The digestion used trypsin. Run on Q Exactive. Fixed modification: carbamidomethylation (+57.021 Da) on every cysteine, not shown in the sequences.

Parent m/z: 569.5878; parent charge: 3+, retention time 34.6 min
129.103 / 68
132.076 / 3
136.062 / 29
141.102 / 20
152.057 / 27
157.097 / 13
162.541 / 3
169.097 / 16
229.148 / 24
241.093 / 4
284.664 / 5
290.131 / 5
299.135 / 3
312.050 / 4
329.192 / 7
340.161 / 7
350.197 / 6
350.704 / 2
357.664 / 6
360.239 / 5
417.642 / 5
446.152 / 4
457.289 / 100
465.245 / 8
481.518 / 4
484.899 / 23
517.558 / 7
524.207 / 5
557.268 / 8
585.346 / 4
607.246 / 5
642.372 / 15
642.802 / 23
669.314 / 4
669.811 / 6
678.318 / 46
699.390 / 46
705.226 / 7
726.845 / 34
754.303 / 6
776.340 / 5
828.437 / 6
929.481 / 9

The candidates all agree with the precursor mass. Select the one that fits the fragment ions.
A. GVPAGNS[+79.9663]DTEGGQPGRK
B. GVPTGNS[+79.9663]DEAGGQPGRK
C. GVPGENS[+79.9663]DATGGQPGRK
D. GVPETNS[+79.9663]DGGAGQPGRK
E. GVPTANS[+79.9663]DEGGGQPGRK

Option: A; peptide: GVPAGNS[+79.9663]DTEGGQPGRK. The matched b and y ions number 11 for A, 8 for B, 8 for C, 6 for D and 8 for E.

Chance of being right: 99%
Annotation:
- 360.239: y3 +GRK
- 457.289: y4 +P
- 229.148: y4^2
- 585.346: y5 +Q
- 642.372: y6 +G
- 699.390: y7 +G
- 350.197: y7^2
- 828.437: y8 +E
- 929.481: y9 +T
- 465.245: y9^2
- 517.558: y15^3
- 157.097: b2 +GV
- 284.664: y5-NH3^2
- 557.268: y11-H3PO4^2
- 642.802: y13-H3PO4^2
- 678.318: y14-H3PO4^2
- 726.845: y15-H3PO4^2
- 129.103: a2
- 141.102: internal-PA-CO
- 169.097: internal-PA
- 340.161: internal-PAGN